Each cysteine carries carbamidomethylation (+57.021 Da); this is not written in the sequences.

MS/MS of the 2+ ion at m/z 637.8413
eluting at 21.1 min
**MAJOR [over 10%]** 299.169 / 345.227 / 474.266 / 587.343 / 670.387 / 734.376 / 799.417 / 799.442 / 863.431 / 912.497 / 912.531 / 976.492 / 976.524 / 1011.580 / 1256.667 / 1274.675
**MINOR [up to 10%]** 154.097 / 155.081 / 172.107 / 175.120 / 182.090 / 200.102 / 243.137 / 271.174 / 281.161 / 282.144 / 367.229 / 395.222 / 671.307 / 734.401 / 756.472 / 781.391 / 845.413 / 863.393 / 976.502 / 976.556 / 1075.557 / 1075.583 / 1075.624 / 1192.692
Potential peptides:
1. QAVLEM(ox)LEGIR (prob. 0.99)
Molecular formula: C54H95N15O18S
Calculated monoisotopic mass: 1273.6700 Da
Cleavages seen: 8 of 10
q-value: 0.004
Measured neutral mass: 1273.668 Da
Stretches of unproven order: Q1-A2, G9-I10
Annotation: p = 1274.675 | y7 = 863.431 | b3 = 299.169 | y8 = 976.524 | y6 = 734.376 | y3 = 345.227 | y5 = 587.343 | y7-64 = 799.442 | y6-64 = 670.387 | y4 = 474.266 | y9-64 = 1011.580 | b2 = 200.102 | b3-18 = 281.161 | y9 = 1075.583 | y1 = 175.120 | b2-18 = 182.090 | a2 = 172.107 | b6-17 = 671.307 | b3-17 = 282.144 | b4-17 = 395.222 | a3 = 271.174 | y7-18 = 845.413

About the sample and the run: The sample: organism: Mycobacterium bovis BCG; medium: Sauton medium; extract: SDS-PAGE gel band, in-gel trypsin digest. Protease for the digest: trypsin. Data acquired on TripleTOF 5600.